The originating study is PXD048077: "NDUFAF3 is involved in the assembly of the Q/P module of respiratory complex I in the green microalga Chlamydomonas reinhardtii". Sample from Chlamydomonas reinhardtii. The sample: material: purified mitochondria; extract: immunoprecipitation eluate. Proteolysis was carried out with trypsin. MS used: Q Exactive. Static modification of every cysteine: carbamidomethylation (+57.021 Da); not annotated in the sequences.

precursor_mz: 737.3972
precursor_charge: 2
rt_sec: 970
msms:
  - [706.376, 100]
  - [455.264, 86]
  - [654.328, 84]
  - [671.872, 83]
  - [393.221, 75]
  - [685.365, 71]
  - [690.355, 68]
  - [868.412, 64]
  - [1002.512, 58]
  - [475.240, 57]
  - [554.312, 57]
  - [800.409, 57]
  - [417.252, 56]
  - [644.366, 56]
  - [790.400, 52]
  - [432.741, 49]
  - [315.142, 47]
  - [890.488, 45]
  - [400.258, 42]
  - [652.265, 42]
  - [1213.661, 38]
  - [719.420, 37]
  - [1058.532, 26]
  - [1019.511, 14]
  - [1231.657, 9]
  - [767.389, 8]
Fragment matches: y6 690.355; y8 +SL 890.488; y9 +E 1019.511; y11 +VL 1231.657; b4 455.264; b9 1058.532; y7-H2O++ 393.221; y9-NH3 1002.512; y11-H2O 1213.661; y12-NH3++ 671.872; b7-NH3 767.389; internal SLHH 475.240
Peptide candidates:
- NQVLESLHHTPAK: probable, 90%
Molecular formula: C64H104N20O20 | Intensity explained: 41% | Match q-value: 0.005 | Protein: Uncharacterized protein (CHLRE_17g721300v5, A8J6F2) | Organism: Chlamydomonas reinhardtii | Measured neutral mass: 1472.780 Da | Order not shown by the fragments: N1-Q2, V3-L4, S6-L7, T10-K13